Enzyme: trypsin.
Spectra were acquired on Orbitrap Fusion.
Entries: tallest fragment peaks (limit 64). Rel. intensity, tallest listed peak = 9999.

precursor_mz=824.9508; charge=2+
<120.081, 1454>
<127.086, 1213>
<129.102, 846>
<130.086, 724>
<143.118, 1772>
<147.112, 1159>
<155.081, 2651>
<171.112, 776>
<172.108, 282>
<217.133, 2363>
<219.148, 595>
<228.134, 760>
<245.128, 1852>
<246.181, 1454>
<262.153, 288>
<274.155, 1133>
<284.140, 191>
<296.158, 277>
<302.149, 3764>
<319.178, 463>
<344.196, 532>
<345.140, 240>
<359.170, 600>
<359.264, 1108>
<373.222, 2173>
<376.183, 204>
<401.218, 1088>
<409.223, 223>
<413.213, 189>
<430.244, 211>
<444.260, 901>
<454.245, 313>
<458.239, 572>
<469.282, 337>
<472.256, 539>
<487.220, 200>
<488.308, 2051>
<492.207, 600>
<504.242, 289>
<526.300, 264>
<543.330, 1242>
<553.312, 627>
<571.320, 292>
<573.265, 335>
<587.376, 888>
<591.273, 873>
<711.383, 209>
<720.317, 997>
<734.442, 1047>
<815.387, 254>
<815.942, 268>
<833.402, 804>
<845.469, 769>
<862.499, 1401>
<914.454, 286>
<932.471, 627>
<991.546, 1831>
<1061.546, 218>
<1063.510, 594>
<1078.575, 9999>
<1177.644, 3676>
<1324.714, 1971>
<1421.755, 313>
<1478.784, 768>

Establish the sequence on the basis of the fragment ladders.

For the precursor at m/z 824.9508 in charge state 2+, the neutral mass is 1647.887 Da.

y series, reading in from the C-terminus, initial value water plus a proton (19.018):
y1 147.112: +128.094 = K
y2 246.181: +99.069 = V
y3 359.264: +113.083 = L/I
y4 488.308: +129.044 = E
y5 587.376: +99.068 = V
y6 734.442: +147.066 = F
y7 862.499: +128.057 = Q
y8 991.546: +129.047 = E
y9 1078.575: +87.029 = S
y10 1177.644: +99.069 = V
y11 1324.714: +147.070 = F
y12 1421.755: +97.041 = P
y13 1478.784: +57.029 = G
From the last y ion to the intact peptide (MH+): 170.11 = a gap consistent with A + V, or G + L/I

b series, read from the N-terminus, beginning at a proton (1.007):
b2 171.112: +170.105 = a gap consistent with A + V, or G + L/I
b3 228.134: +57.022 = G
b5 472.256: +244.122 = a gap consistent with F + P, or L/I + M
b6 571.320: +99.064 = V

Together the steps give <170.105>GPFVSEQFVELVK, with each open stretch written as its mass. Read L as L or I.

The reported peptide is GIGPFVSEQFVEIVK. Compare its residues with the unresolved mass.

170.105: GI, 170.106 by calculation
The whole peptide comes to 1647.887 Da, against 1647.887 measured.

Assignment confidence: 99%
Ions assigned:
  147.112 y1
  246.181 y2
  359.264 y3
  488.308 y4
  587.376 y5
  734.442 y6
  862.499 y7
  991.546 y8
  1078.575 y9
  1177.644 y10
  1324.714 y11
  1421.755 y12
  711.383 y12^2+
  1478.784 y13
  171.112 b2
  228.134 b3
  472.256 b5
  571.320 b6
  129.102 y1-H2O
  130.086 y1-NH3
  845.469 y7-NH3
  1061.546 y9-NH3
  454.245 b5-H2O
  553.312 b6-H2O
  143.118 a2
  444.260 a5
  543.330 a6
  815.942 parent-H2O^2+
  127.086 int GP-CO
  155.081 int GP
  217.133 int PF-CO
  245.128 int PF
  302.149 int GPF
  344.196 int PFV
  345.140 int SEQ
  376.183 int FVE
  401.218 int GPFV
  492.207 int SEQF
  504.242 int EQFV
  120.081 imm. F